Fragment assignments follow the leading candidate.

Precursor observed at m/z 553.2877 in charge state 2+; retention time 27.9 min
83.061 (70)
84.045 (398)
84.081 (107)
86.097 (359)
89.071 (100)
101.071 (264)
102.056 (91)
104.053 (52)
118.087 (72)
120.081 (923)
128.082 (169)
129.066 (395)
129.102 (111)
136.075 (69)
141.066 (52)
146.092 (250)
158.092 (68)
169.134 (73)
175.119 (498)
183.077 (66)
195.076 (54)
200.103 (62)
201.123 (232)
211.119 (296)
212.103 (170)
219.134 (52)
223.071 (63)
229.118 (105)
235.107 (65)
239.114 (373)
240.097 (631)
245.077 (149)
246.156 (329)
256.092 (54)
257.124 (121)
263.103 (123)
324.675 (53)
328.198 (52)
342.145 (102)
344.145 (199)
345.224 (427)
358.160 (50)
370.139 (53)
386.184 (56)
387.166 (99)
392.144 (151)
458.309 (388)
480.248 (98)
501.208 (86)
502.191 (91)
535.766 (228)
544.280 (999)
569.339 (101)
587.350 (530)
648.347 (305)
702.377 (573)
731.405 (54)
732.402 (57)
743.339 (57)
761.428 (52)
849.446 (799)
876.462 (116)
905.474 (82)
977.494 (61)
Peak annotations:
- 175.12: y1
- 246.16: y2
- 345.22: y3
- 458.31: y4
- 587.35: y5
- 702.38: y6
- 849.45: y7
- 977.49: y8
- 257.12: b2
- 158.09: y1-17
- 328.20: y3-17
- 569.34: y5-18
- 480.25: y8-18(2+)
- 239.11: b2-18
- 240.10: b2-17
- 386.18: b3-18
- 387.17: b3-17
- 501.21: b4-18
- 502.19: b4-17
- 743.34: b6-18
- 101.07: a1
- 544.28: precursor-18(2+)
- 235.11: FD-28 internal
- 245.08: DE internal
- 263.10: FD internal
- 358.16: DEI internal
- 392.14: FDE internal
- 84.05: immonium E-18
- 86.10: immonium L/I
- 102.06: immonium E
- 120.08: immonium F
Leading candidate: QQFDEIVAR
Certainty: 0.99
Not ruled out: none
Mods: none
Chemical formula: C48H76N14O16
Error: +4.0 ppm
Share of listed intensity explained: 69%
Protein: MA superfamily peptidase (CCNA_01122, A0A0H3C6I6)

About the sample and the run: Sampled organism(s): Caulobacter vibrioides. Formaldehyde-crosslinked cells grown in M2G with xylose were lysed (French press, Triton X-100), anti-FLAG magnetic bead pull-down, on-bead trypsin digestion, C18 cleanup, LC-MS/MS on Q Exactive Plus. Sample details: strain: NA1000 derivative; material: cells; extract: anti-FLAG co-immunoprecipitation after formaldehyde crosslinking. Protein cleavage by trypsin. Acquisition details: instrument Q Exactive Plus, fragmentation HCD.